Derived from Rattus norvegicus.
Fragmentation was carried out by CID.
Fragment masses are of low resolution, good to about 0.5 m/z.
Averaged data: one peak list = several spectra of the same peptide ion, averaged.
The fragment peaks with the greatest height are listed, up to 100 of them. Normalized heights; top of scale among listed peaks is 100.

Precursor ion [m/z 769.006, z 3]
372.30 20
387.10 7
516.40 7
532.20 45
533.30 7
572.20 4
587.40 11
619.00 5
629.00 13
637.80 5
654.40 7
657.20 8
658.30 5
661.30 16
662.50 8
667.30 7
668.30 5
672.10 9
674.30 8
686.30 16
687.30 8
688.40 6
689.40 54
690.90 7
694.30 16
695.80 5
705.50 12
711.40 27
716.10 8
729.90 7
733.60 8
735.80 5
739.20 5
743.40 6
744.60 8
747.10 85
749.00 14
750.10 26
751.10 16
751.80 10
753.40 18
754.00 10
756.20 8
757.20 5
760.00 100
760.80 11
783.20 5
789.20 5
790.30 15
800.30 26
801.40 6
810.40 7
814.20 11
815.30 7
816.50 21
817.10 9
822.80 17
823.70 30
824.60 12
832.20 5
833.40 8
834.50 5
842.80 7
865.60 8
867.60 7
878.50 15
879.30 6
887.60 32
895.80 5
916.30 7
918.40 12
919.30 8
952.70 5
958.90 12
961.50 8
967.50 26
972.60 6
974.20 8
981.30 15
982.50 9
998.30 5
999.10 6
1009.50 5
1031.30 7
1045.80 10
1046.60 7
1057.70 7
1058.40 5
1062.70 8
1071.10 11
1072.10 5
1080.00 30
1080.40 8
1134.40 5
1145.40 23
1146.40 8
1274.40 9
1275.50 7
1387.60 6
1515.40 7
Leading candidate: DVEGGNNNPTFELQEEC(cam)PQK (secure)
Modifications: carbamidomethylation on C17
Matched intensity: 35%
Cleavages seen: 13 of 19
Protein match: Solute carrier family 13 member 2 (Slc13a2, P70545)
Position in protein: 165-184
Residues whose order the peaks leave open: D1-V2, E3-N6, P9-T10, P18-Q19
Peak identities: y3 = 372.30, y4 = 532.20, y4 iso1 = 533.30, b6 = 572.20, b12++ = 637.80, y10++ = 654.40, y5 = 661.30, b7 = 686.30, b7 iso1 = 687.30, b13++ = 694.30, y12++ = 753.40, y6 = 790.30, b8 = 800.30, y13++ = 810.40, b15++ = 822.80, y14++ = 867.60, b16-H2O++ = 878.50, b16++ = 887.60, y7 = 918.40, y7 iso1 = 919.30, b17++ = 967.50, y17++ or b10-NH3 = 981.30, y18++ = 1045.80, b19-H2O++ = 1071.10, b19++ = 1080.00, b11 = 1145.40, b11 iso1 = 1146.40, b12 = 1274.40, b12 iso1 = 1275.50, b13 = 1387.60